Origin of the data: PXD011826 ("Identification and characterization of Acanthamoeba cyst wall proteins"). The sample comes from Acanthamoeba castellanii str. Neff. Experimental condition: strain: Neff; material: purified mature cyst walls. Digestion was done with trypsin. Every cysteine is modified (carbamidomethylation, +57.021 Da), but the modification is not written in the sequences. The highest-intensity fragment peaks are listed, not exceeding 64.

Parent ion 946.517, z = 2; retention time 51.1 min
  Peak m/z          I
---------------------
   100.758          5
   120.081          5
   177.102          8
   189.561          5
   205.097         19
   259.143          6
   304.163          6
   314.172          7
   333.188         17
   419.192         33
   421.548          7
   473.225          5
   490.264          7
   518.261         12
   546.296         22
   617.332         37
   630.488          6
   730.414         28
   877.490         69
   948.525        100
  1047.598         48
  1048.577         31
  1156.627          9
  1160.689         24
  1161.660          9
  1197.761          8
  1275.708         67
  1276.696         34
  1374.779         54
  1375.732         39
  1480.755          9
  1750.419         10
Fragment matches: 333.188 is y3; 546.296 is y5; 730.414 is y7; 877.490 is y8; 948.525 is y9; 1047.598 is y10; 1160.689 is y11; 1374.779 is y13; 205.097 is b2; 304.163 is b3; 419.192 is b4; 518.261 is b5; 617.332 is b6; 1275.708 is b12; 259.143 is y2-NH3; 177.102 is a2; 490.264 is a5; 314.172 is int(VDV); 120.081 is immonium F
Best match: GFVDVVDLVAFLANVGTR
Probability correct: 0.99
Modified residues: none
Theoretical neutral mass: 1891.0203 Da
Cleavages seen: 13 of 17
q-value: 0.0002
Protein: CBS domain containing protein (ACA1_077280, L8GM13)
Protein positions: 54-71
Species: Acanthamoeba castellanii
Measured neutral mass: 1891.019 Da